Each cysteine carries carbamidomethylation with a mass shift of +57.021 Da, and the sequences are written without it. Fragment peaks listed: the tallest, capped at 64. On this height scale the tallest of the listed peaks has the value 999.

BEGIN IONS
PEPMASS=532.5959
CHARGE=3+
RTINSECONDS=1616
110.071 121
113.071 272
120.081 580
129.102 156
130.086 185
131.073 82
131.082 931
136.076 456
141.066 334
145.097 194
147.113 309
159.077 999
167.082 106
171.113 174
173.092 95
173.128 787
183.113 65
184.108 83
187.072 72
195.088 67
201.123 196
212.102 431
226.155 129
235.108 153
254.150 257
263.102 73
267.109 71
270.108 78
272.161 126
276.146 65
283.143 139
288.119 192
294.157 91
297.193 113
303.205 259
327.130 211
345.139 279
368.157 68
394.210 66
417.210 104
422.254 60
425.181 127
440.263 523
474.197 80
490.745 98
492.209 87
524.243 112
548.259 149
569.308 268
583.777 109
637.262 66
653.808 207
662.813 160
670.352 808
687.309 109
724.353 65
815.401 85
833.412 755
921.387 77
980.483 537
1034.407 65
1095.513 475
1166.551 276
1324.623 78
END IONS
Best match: ASLGTADFYTEHGVK, 0.99
Modified residues: none | Monoisotopic mass: 1594.7627 Da | Matched intensity: 84% | Cleavages seen: 11 of 14 | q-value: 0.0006 | Source protein: Multifunctional protein CAD (CAD, P27708) | Taxon: Homo sapiens | Cleavage: one end was not made by the enzyme | Stretches of unproven order: A1-S2, G4-T5, G13-V14
Peak labels: 110.071 [immonium H]; 120.081 [immonium F]; 129.102 [y_1-H2O]; 130.086 [y_1-NH3]; 131.082 [a_2]; 136.076 [immonium Y]; 141.066 [b_2-H2O]; 145.097 [int(TA-CO)]; 147.113 [y_1]; 159.077 [b_2]; 171.113 [int(LG)]; 173.092 [int(TA)]; 173.128 [int(SL-CO)]; 183.113 [int(SL-H2O)]; 187.072 [int(AD)]; 195.088 [int(HG)]; 201.123 [int(SL)]; 235.108 [int(DF-CO)]; 254.150 [b_3-H2O]; 263.102 [int(DF)]; 267.109 [int(EH)]; 270.108 [int(TAD-H2O)]; 272.161 [b_3]; 288.119 [int(TAD)]; 294.157 [int(HGV)]; 303.205 [y_3]; 345.139 [int(GTAD)]; 368.157 [int(TEH)]; 417.210 [y_7++]; 422.254 [y_4-H2O]; 425.181 [int(TEHG)]; 440.263 [y_4]; 490.745 [y_8++]; 548.259 [y_9++]; 569.308 [y_5]; 583.777 [y_10++]; 653.808 [y_12-H2O++]; 662.813 [y_12++]; 670.352 [y_6]; 815.401 [y_7-H2O]; 833.412 [y_7]; 980.483 [y_8]; 1095.513 [y_9]; 1166.551 [y_10]; 1324.623 [y_12]

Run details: Taxonomy: Homo sapiens. The study asks which herpes simplex virus 1 proteins bind the host enzyme CAD, which HSV-1 activates to drive pyrimidine synthesis and RelA deamidation. HEK293T cells expressing Flag-tagged CAD were infected with HSV-1, and CAD complexes were pulled down with anti-Flag beads (IgG beads as control) for LC-MS/MS identification of interacting proteins. The sample: strain: HEK293T; material: cell lysate; genotype: overexpression of Flag-tagged CAD; treatment: HSV-1 infection. The enzyme used for digestion was trypsin. Instrument: Q Exactive; fragmentation: HCD.